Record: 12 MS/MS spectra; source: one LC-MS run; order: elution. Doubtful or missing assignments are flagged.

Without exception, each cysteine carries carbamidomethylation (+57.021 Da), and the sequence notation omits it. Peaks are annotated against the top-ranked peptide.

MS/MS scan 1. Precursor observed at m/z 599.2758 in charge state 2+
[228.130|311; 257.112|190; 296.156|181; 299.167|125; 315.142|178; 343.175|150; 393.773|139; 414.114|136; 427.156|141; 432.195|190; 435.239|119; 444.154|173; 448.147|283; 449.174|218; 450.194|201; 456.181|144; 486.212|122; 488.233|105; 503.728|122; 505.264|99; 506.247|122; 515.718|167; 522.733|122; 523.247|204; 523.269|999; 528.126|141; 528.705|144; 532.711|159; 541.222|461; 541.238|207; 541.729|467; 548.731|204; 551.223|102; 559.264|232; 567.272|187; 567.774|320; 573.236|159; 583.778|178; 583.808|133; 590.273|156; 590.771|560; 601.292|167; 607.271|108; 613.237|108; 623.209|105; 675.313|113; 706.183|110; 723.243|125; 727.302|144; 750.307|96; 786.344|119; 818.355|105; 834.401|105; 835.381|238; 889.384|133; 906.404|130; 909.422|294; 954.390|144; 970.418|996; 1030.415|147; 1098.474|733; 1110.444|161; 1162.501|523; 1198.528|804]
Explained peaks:
mz,ion
523.269,y4
450.194,y7(2+)
970.418,y8
1098.474,y9
228.130,b2
299.167,b3
505.264,y4-H2O
506.247,y4-NH3
835.381,y7-CH4SO
541.222,y9-NH3(2+)
567.272,precursor-CH4SO(2+)
590.273,precursor-H2O(2+)
590.771,precursor-NH3(2+)
448.147,internal ANM[Oxidation]D
Top candidate: VQANM[Oxidation]DPNHR
Confidence: very likely, 90%
Alternative assignments: none
Modified residues: oxidation on M5 | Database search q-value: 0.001 | Neutral mass: 1196.537 Da

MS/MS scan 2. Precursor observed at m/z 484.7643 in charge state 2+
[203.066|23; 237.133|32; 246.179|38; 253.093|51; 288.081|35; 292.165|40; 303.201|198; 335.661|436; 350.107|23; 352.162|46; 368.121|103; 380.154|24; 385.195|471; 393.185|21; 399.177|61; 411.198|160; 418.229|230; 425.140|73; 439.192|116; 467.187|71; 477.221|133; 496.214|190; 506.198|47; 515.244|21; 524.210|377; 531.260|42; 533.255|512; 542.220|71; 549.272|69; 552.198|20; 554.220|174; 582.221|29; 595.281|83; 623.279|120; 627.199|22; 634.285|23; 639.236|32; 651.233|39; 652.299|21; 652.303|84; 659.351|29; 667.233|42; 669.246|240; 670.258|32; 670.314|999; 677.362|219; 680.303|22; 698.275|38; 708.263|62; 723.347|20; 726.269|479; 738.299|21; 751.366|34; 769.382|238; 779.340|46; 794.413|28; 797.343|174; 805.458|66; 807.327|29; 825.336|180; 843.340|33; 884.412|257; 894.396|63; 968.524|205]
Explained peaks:
mz,ion
246.179,y2
549.272,y5
677.362,y6
805.458,y7
292.165,b2
723.347,b6
531.260,y5-H2O
659.351,y6-H2O
968.524,precursor
Top candidate: YKKGDMVK
Confidence: very likely, 90%
Alternative assignments: none
Modified residues: none | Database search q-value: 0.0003 | Neutral mass: 967.514 Da

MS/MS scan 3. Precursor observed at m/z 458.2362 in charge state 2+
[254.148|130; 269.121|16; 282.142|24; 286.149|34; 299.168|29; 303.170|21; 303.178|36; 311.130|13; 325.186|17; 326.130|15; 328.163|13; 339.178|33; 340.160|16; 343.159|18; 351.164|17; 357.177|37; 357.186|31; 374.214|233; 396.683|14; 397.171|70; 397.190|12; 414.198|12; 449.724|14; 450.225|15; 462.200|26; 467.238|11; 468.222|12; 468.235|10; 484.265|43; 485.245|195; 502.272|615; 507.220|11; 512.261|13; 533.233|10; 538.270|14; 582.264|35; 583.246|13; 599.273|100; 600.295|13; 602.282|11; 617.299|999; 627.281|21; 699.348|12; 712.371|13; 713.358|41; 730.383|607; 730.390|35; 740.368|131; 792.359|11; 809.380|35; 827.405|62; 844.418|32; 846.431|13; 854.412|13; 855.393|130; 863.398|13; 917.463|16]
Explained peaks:
mz,ion
303.178,y2
374.214,y3
502.272,y4
617.299,y5
730.383,y6
844.418,y7
299.168,b3
414.198,b4
286.149,y2-NH3
357.186,y3-NH3
484.265,y4-H2O
485.245,y4-NH3
712.371,y6-H2O
713.358,y6-NH3
827.405,y7-NH3
282.142,b3-NH3
397.171,b4-NH3
449.724,precursor-NH3(2+)
328.163,internal QAQ
343.159,internal NLD
357.177,internal LDQ
450.225,precursor-NH3(2+)+i
Top candidate: ANLDQAQR
Confidence: near certain, 99%
Alternative assignments: none
Modified residues: none | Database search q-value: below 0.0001 | Neutral mass: 914.458 Da

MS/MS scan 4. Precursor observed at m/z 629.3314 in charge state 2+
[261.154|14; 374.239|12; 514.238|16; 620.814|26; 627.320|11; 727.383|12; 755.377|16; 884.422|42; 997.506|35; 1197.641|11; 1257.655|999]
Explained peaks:
mz,ion
261.154,y2
374.239,y3
514.238,b4
627.320,b5
755.377,b6
884.422,b7
997.506,b8
727.383,a6
620.814,precursor-NH3(2+)
1257.655,precursor
Top candidate: RNENIQELNK
Confidence: very likely, 90%
Alternative assignments: none
Modified residues: none | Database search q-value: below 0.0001 | Neutral mass: 1256.648 Da

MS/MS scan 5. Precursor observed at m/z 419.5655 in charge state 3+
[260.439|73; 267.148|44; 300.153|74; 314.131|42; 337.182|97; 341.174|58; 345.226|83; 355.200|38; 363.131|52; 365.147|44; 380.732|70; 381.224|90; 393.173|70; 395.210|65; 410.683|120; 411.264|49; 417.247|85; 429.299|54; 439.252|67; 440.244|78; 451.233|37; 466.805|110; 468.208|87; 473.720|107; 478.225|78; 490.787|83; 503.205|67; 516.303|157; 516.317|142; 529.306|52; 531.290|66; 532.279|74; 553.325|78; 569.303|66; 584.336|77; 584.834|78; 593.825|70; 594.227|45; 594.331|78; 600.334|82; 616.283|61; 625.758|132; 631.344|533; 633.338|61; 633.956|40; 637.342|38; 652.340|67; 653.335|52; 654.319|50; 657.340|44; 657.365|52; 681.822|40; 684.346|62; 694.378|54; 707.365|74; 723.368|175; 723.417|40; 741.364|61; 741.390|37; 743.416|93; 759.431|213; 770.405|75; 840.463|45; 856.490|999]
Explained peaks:
mz,ion
417.247,y3
516.317,y4
631.344,y5
759.431,y6
856.490,y7
741.390,b7
840.463,b8
723.368,b7-H2O
Top candidate: AESLPKDVIER
Confidence: very likely, 95%
Alternative assignments: none
Modified residues: none | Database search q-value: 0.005 | Neutral mass: 1255.675 Da

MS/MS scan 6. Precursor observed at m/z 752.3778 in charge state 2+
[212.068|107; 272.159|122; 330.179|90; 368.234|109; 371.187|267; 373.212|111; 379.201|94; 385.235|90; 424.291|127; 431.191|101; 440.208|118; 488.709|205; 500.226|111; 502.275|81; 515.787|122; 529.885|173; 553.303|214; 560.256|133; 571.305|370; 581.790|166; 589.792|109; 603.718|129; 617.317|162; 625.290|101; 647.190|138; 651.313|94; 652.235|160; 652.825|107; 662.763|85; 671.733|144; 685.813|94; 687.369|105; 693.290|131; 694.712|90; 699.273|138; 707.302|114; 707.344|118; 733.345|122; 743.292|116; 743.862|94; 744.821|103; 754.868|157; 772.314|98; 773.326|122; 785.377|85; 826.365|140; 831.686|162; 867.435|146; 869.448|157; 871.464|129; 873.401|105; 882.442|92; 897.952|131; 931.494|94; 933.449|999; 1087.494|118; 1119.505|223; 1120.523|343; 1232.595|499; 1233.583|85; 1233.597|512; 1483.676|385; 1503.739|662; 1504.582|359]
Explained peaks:
mz,ion
933.449,y8
1119.505,y10
560.256,y10(2+)
1232.595,y11
272.159,b3
571.305,b6
869.448,y8-CH4SO
743.862,precursor-NH3(2+)
1503.739,precursor
1233.597,y11+i
Top candidate: TVAIGEPSAEM[Oxidation]VQR
Confidence: toss-up, 60%
Alternative assignments: something else - toss-up, 40%
Neutral mass: 1502.741 Da

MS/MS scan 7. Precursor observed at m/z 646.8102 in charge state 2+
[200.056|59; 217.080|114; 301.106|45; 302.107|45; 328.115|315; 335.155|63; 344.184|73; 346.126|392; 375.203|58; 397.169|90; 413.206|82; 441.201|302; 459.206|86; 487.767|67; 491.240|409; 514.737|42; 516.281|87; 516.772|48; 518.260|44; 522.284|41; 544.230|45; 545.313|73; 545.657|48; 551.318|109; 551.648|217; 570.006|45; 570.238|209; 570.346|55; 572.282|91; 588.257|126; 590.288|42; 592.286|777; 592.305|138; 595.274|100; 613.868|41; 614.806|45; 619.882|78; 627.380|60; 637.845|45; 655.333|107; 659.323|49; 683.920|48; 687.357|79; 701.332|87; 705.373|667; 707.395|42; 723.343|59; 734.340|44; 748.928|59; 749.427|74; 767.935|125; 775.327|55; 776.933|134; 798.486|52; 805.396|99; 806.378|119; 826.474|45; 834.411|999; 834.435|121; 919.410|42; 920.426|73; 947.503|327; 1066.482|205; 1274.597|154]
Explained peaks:
mz,ion
491.240,y5
592.286,y6
705.373,y7
834.411,y8
947.503,y9
346.126,b3
459.206,b4
588.257,b5
701.332,b6
687.357,y7-H2O
344.184,y7-H2O(2+)
328.115,b3-H2O
441.201,b4-H2O
570.238,b5-H2O
217.080,a2
Top candidate: DETIELTGMAGR
Confidence: very likely, 90%
Alternative assignments: none
Modified residues: none | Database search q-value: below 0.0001 | Neutral mass: 1291.606 Da
Probable co-eluting peptide: NLFANYPDPDK, 2+, precursor 647.31. Ions: b3 375.203, b6 723.343, y6 734.340, y9 1066.482

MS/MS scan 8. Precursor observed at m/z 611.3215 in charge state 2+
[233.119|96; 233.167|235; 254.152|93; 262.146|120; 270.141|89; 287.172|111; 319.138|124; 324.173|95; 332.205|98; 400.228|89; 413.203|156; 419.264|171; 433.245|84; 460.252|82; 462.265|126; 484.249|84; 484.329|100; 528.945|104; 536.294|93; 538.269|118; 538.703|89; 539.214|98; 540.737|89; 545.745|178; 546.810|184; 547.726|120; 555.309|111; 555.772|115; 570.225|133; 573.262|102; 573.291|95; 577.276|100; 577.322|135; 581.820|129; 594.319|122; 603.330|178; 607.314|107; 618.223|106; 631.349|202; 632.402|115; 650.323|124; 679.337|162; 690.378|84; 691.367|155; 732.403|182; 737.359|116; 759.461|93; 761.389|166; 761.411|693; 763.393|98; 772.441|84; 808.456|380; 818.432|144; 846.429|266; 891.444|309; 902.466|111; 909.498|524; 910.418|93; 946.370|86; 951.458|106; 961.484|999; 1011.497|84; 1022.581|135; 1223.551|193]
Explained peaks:
mz,ion
690.378,y6
761.411,y7
961.484,y9
631.349,b6
573.291,y5-H2O
233.167,a2
Top candidate: LFAEAVESIDK
Confidence: very likely, 90%
Alternative assignments: none
Modified residues: none | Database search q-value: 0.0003 | Neutral mass: 1220.628 Da

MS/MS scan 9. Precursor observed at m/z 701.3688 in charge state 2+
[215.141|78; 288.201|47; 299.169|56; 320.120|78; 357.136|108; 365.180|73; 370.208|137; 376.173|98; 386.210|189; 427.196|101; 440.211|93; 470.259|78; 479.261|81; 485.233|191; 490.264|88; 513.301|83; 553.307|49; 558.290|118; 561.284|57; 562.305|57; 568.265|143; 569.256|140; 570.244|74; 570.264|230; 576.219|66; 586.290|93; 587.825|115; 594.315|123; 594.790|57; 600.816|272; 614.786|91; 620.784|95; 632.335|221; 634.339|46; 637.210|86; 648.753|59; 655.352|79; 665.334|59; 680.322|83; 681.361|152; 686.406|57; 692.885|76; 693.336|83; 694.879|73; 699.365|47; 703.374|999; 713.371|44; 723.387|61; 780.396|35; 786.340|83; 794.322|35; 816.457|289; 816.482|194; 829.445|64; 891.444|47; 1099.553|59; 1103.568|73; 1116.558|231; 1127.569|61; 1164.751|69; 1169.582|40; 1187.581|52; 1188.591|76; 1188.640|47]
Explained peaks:
mz,ion
288.201,y2
490.264,y4
632.335,y6
703.374,y7
816.457,y8
1116.558,y11
1187.581,y12
594.315,y12(2+)
215.141,b2
586.290,b6
699.365,b7
386.210,y3-NH3
1099.553,y11-NH3
1169.582,y12-H2O
568.265,b6-H2O
569.256,b6-NH3
681.361,b7-H2O
558.290,a6
299.169,internal NAI
370.208,internal NAIA
1188.591,y12+i
Top candidate: TLADNAIAAASDLR
Confidence: near certain, 99%
Alternative assignments: none
Modified residues: none | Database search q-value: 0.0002 | Neutral mass: 1400.723 Da

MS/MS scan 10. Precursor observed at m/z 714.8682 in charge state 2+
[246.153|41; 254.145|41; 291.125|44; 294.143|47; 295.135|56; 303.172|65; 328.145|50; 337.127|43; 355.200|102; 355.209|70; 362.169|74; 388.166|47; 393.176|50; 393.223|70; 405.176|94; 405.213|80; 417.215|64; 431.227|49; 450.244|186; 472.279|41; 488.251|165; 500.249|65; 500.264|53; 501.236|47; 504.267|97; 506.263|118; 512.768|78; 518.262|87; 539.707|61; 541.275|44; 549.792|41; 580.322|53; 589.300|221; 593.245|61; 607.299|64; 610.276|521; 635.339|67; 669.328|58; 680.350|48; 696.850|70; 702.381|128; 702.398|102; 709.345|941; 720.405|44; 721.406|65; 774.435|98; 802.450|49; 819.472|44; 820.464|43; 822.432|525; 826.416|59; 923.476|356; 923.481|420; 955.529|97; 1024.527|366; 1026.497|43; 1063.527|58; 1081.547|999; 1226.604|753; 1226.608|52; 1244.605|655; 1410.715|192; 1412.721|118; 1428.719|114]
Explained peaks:
mz,ion
246.153,y2
393.223,y3
450.244,y4
610.276,y5
709.345,y6
822.432,y7
923.476,y8
1024.527,y9
512.768,y9(2+)
1081.547,y10
541.275,y10(2+)
1244.605,y11
405.213,b4
506.263,b5
607.299,b6
720.405,b7
819.472,b8
593.245,y5-NH3
1063.527,y10-H2O
1226.604,y11-H2O
488.251,b5-H2O
589.300,b6-H2O
702.381,b7-H2O
Top candidate: ALYGTTLVCGFAR
Confidence: near certain, 99%
Alternative assignments: none
Modified residues: only the fixed ones | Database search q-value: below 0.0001 | Neutral mass: 1427.722 Da

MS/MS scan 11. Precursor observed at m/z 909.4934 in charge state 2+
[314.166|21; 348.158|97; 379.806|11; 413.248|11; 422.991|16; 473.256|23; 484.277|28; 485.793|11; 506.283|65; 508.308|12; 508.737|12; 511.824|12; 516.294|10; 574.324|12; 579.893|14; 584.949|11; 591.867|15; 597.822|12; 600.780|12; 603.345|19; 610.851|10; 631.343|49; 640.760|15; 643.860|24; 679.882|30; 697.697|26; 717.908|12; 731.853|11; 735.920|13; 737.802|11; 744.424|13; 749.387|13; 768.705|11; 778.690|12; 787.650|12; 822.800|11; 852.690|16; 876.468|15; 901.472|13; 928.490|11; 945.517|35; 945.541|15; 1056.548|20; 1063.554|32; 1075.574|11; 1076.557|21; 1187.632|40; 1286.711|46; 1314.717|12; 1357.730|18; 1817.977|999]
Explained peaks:
mz,ion
749.387,y6
945.517,y8
473.256,y8(2+)
1187.632,y10
1286.711,y11
643.860,y11(2+)
1357.730,y12
735.920,y13(2+)
348.158,b3
631.343,b6
744.424,b7
928.490,y8-NH3
1056.548,y9-H2O
603.345,a6
1817.977,precursor
Top candidate: FAELAVLEPVKDYPAR
Confidence: very likely, 90%
Alternative assignments: none
Modified residues: none | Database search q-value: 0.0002 | Neutral mass: 1816.972 Da

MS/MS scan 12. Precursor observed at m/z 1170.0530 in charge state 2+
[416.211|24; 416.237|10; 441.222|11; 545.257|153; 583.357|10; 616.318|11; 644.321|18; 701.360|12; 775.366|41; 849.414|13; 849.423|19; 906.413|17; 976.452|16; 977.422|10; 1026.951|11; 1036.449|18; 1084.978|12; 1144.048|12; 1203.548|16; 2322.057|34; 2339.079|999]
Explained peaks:
mz,ion
416.211,y4
545.257,y5
644.321,y6
775.366,y7
1203.548,y11
1084.978,y20(2+)
849.414,b8
1026.951,y19-NH3(2+)
Top candidate: IGVVMDSFSAEEVAEMVEPDGK
Confidence: very likely, 90%
Alternative assignments: none
Modified residues: none | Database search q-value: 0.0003 | Neutral mass: 2338.091 Da

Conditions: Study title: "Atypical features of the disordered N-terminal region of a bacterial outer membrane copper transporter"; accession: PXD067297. The analysed material came from Caulobacter vibrioides NA1000. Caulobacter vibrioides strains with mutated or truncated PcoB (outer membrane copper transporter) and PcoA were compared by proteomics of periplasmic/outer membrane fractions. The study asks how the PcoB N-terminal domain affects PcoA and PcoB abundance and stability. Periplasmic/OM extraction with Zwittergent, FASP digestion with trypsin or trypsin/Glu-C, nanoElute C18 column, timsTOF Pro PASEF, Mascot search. Conditions of this sample: strain: NA1000; medium: PYE. Proteolysis was carried out with trypsin. Measured on timsTOF Pro.